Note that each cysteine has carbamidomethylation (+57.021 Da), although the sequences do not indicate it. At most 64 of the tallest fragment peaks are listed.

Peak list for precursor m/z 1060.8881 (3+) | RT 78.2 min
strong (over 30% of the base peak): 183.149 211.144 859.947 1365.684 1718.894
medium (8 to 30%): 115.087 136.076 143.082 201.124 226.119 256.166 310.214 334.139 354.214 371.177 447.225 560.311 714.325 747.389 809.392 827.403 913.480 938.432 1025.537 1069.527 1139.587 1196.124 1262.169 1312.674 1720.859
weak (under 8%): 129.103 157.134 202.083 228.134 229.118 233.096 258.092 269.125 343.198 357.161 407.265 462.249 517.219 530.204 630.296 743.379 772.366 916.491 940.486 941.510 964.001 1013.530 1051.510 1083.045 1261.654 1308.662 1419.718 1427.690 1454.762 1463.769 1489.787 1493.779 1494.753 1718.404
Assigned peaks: 462.249 (y3); 809.392 (y6); 938.432 (y7); 1051.510 (y8); 1308.662 (y11); 1365.684 (y12); 1493.779 (y13); 747.389 (y13 2+); 1718.894 (y15); 859.947 (y15 2+); 916.491 (y16 2+); 1025.537 (y18 2+); 1083.045 (y19 2+); 1139.587 (y20 2+); 1196.124 (y21 2+); 1261.654 (y22 2+); 1419.718 (y26 2+); 1013.530 (y28 3+); 143.082 (b2); 256.166 (b3); 343.198 (b4); 772.366 (b9-H2O); 1494.753 (b29-H2O 2+); 115.087 (a2); 183.149 (int. IP-CO); 201.124 (int. LS); 202.083 (int. SGG); 211.144 (int. IP); 226.119 (int. PQ); 229.118 (int. ID); 233.096 (int. TM); 334.139 (int. DFA); 354.214 (int. PQK); 447.225 (int. TTMI)
Peptide: AALSGGTTMIIDFAIPQKGGSLIEAFETWR
P(correct): 99%
Theoretical neutral mass: 3179.6325 Da; Precursor mass error: +3.1 ppm; Intensity explained: 69%; Bonds covered: 17 of 29; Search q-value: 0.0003; From protein: Dihydropyrimidinase (DPYS, Q14117); Location: 89-118; Protein's organism: Homo sapiens; Measured neutral mass: 3179.642 Da; Order taken from the database: G5-T8, F13-A14, P16-Q17, G20-L22, A25-E27, T28-R30

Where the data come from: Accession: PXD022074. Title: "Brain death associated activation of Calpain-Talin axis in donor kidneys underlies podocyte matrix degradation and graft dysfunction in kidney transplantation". Organism(s): Homo sapiens. Recorded for this sample: run type: fraction series; material: kidney cortex biopsy, pooled; fraction: gel slice 12. Proteins were proteolysed with trypsin. The mass spectrometer was Q Exactive HF.